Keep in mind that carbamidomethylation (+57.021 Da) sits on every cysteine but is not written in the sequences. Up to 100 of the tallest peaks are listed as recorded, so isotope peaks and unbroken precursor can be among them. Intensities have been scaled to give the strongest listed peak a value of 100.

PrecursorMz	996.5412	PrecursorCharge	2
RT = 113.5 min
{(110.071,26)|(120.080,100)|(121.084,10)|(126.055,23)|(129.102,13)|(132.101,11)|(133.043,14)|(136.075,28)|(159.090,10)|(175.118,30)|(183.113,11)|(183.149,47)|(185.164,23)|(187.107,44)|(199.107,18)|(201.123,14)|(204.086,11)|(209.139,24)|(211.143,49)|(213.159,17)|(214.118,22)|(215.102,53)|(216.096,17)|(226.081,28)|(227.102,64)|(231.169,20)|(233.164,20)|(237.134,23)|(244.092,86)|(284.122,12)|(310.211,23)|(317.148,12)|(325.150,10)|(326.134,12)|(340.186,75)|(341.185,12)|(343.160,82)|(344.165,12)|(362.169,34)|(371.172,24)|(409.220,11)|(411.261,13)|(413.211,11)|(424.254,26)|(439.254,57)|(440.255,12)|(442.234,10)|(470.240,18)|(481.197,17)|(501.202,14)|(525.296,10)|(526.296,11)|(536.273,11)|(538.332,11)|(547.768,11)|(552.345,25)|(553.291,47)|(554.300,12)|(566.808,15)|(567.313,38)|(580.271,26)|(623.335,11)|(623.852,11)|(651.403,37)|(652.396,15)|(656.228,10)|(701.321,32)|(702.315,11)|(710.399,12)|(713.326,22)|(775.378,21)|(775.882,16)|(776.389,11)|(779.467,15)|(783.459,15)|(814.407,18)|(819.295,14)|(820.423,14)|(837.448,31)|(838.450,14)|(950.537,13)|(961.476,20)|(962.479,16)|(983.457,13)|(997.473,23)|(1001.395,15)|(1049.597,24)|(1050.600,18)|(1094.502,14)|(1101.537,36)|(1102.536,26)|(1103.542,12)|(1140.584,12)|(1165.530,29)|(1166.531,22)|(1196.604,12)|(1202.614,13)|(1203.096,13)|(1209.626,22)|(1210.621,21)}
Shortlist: {"VLPELVQGNVCPLVNEVL": "90%"}
Mods: only the fixed ones
Chemical formula: C89H150N22O27S
Matched intensity: 16%
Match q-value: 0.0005
Protein: BPI fold-containing family A member 1 (BPIFA1, Q9NP55)
Cleavage: one end was not made by the enzyme
Marked peaks: y1+ (132.101), imm(C(cam)) (133.043), a2+ (185.164), b2+ (213.159), y2+ (231.169), b3+ (310.211), a4+ (411.261), b4+ (439.254), b4+ isotope (440.255), b6+ (651.403), b7+ (779.467), y7+ (783.459), b10+ (1049.597), b10+ isotope (1050.600), y11-NH3+ (1196.604), b11+ (1209.626), b11+ isotope (1210.621)

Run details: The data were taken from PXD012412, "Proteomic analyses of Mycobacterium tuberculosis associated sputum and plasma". Organisms in this study: Mycobacterium tuberculosis and Homo sapiens. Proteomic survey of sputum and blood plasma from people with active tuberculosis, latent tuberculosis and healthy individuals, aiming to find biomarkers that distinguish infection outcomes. Recorded for this sample: extract: FASP tryptic digest. Peptides were produced with trypsin as the protease. The fragmentation method was HCD, and the measurements were made on Q Exactive.